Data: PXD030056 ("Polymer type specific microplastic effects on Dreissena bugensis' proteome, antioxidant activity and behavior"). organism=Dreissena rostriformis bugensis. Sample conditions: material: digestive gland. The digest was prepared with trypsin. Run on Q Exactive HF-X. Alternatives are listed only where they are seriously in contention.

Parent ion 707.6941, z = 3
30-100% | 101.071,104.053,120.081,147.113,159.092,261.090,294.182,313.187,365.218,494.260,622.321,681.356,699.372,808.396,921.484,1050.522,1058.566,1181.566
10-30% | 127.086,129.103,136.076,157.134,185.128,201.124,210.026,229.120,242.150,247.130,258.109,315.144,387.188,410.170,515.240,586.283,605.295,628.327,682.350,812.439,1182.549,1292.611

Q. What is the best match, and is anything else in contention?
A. LAQLDSAIQMELWQEAFK - 99%

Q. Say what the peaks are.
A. 101.071 -> imm(Q), 104.053 -> imm(M), 120.081 -> imm(F), 129.103 -> y1-18, 147.113 -> y1, 157.134 -> a2, 159.092 -> imm(W), 185.128 -> b2, 201.124 -> internal LD-28, 229.120 -> internal LD, 242.150 -> internal QL, 258.109 -> internal QE, 261.090 -> internal ME, 294.182 -> y2, 313.187 -> b3, 315.144 -> internal WQ, 365.218 -> y3, 387.188 -> internal LDSA, 494.260 -> y4, 605.295 -> y5-17, 622.321 -> y5, 628.327 -> b6, 681.356 -> b7-18, 699.372 -> b7, 808.396 -> y6, 921.484 -> y7, 1050.522 -> y8, 1181.566 -> y9, 1292.611 -> y10-17

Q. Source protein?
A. Eukaryotic translation initiation factor 3 subunit A (DPMN_164992, A0A9D4EW33, Dreissena polymorpha), residues 234 to 251.